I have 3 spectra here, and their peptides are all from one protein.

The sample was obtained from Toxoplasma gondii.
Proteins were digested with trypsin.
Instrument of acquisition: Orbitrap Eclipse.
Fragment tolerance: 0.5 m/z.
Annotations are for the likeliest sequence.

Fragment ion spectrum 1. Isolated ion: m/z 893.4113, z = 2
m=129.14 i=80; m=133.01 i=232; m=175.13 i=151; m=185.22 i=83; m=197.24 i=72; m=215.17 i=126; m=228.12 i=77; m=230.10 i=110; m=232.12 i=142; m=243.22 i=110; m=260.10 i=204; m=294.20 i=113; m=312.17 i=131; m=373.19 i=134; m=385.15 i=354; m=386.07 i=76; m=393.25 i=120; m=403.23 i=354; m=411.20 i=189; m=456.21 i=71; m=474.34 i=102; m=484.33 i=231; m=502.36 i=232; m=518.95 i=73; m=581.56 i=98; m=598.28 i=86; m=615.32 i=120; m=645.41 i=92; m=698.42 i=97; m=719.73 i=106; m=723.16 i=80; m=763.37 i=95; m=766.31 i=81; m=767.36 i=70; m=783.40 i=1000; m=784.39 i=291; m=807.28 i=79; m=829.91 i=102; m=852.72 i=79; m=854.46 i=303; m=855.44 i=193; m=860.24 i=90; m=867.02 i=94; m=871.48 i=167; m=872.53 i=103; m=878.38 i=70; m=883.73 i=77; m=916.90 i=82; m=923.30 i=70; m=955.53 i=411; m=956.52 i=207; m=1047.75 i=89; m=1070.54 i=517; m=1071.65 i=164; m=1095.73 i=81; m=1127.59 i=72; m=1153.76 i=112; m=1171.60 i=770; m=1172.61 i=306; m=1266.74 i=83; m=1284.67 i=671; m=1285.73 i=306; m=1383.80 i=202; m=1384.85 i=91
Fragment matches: y1 = 175.13 | y6 = 783.40 | y7 = 854.46 | y8 = 955.53 | y9 = 1070.54 | y10 = 1171.60 | y11 = 1284.67 | y12 = 1383.80 | b2 = 243.22 | b3 = 403.23 | b4 = 502.36 | b5 = 615.32 | y6-NH3 = 766.31 | y11-H2O = 1266.74 | b3-H2O = 385.15 | b4-H2O = 484.33 | b6-H2O = 698.42 | a2 = 215.17 | a4 = 474.34 | b3-H2O iso1 = 386.07 | y6 iso1 = 784.39 | y7 iso1 = 855.44 | y8 iso1 = 956.52 | y9 iso1 = 1071.65 | y10 iso1 = 1172.61 | y11 iso1 = 1285.73 | y12 iso1 = 1384.85
Best candidate: EIC[Carbamidomethyl]VLTDTAPSTC[Carbamidomethyl]YR
Match probability: 0.99

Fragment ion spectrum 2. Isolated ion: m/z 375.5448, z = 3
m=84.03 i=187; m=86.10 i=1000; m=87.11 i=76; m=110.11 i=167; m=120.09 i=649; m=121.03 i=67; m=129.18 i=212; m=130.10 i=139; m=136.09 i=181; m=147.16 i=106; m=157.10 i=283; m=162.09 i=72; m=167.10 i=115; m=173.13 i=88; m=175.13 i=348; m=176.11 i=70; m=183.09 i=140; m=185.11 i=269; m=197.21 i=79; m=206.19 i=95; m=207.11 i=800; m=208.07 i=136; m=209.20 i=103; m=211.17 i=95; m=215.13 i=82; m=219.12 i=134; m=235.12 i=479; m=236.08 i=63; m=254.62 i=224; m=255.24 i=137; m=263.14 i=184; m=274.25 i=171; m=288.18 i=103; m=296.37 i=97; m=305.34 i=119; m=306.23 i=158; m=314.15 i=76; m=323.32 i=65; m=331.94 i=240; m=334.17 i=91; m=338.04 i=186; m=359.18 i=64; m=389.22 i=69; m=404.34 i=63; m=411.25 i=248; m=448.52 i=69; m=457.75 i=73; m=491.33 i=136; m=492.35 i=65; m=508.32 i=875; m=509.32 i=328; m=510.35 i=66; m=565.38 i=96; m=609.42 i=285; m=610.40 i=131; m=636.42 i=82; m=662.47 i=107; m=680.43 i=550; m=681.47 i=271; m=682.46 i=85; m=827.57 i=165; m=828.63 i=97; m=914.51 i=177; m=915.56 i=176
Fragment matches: y1 = 175.13 | y2 = 274.25 | y3 = 411.25 | y3(2+) = 206.19 | y4 = 508.32 | y5 = 609.42 | y5(2+) = 305.34 | y6 = 680.43 | y7 = 827.57 | y8 = 914.51 | y8(2+) = 457.75 | b2 = 211.17 | y1-H2O = 157.10 | y4-NH3 = 491.33 | y5-H2O(2+) = 296.37 | a2 = 183.09 | immonium L/I = 86.10 | immonium H = 110.11 | immonium F = 120.09 | y4 iso1 = 509.32 | y5 iso1 = 610.40 | y6 iso1 = 681.47 | y7 iso1 = 828.63
Best candidate: LPSFATPHVR
Match probability: 0.99

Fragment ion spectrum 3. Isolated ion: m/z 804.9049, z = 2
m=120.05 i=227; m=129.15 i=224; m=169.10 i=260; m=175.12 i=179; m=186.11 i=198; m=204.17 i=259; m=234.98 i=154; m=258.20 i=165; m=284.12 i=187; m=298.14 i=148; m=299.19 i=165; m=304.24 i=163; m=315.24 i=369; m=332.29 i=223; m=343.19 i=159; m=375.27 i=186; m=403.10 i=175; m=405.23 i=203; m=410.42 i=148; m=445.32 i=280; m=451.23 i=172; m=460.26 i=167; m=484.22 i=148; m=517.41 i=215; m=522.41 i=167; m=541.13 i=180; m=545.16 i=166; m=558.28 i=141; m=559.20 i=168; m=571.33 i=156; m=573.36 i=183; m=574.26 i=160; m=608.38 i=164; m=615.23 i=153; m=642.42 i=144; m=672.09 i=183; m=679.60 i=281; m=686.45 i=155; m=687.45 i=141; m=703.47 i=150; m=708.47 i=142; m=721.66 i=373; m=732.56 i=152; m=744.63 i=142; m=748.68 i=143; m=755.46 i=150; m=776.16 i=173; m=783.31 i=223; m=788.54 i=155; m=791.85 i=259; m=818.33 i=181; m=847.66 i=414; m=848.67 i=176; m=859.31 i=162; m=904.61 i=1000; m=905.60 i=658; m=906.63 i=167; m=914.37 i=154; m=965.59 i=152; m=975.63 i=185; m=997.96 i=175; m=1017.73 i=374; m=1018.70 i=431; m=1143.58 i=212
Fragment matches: y2 = 204.17 | y3 = 332.29 | y5 = 608.38 | y6 = 679.60 | y8 = 847.66 | y9 = 904.61 | y10 = 1017.73 | b2 = 186.11 | b9 = 859.31 | y1-H2O = 129.15 | y3-NH3 = 315.24 | y7-H2O = 732.56 | b2-NH3 = 169.10 | b3-NH3 = 284.12 | b5 or y4 = 445.32 | immonium F = 120.05 | y8 iso1 = 848.67 | y9 iso1 = 905.60
Best candidate: GQDGSFLGPAAYIQGK
Match probability: 0.99

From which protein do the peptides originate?
ICE family protease (Caspase) p20 domain-containing protein (TGME49_278975, S8ESH8).

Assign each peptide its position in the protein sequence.
LPSFATPHVR (364-373), EICVLTDTAPSTCYR (454-468), GQDGSFLGPAAYIQGK (471-486).

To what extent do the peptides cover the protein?
The protein has 1344 residues and they cover 41 of them (3%).